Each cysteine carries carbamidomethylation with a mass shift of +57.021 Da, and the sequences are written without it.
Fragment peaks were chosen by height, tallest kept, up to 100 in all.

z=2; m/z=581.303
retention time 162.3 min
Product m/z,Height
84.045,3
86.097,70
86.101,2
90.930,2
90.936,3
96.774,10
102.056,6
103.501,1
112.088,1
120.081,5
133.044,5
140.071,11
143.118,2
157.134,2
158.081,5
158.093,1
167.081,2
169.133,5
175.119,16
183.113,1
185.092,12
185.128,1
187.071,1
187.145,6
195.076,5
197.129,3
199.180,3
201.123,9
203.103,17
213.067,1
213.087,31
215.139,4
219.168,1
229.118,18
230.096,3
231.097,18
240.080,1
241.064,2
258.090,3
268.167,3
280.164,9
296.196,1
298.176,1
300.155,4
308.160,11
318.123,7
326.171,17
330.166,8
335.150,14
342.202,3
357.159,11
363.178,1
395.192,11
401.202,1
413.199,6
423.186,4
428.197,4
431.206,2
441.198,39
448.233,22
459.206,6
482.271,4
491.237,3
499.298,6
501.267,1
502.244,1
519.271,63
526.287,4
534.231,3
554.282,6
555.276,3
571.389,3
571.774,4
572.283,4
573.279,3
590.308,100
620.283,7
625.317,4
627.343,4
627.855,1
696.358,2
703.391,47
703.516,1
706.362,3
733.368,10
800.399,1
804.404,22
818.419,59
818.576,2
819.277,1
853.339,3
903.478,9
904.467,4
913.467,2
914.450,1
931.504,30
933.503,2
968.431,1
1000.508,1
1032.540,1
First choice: Q[Deamidated]TLDLAALCR (0.99)
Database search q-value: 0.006
Observed mass: 1160.591 Da
Residues the ladder does not order: Q1-T2
Fragment ions: y1 175.119; y2 335.150; y3 448.233; y4 519.271; y5 590.308; y6 703.391; y7 818.419; y8 931.504; b2 231.097; b4 459.206; y1-NH3 158.093; y2-NH3 318.123; y3-NH3 431.206; y4-NH3 502.244; y5-NH3 573.279; y7-NH3(2+) 401.202; b2-H2O 213.087; b3-H2O 326.171; b4-H2O 441.198; b5-H2O 554.282; b6-H2O 625.317; b7-H2O 696.358; a1 102.056; a2 203.103; internal LA-CO 157.134; internal LA 185.128; internal TL-CO 187.145; internal TL-H2O 197.129; internal LD-CO 201.123; internal TL 215.139; internal LD 229.118; internal DLA 300.155; internal TLD 330.166; internal LDL 342.202; imm(L/I) 86.097; imm(R-NH3) 112.088; imm(C(cam)) 133.044

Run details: Digestion enzyme: trypsin. Instrument: Q Exactive, HCD.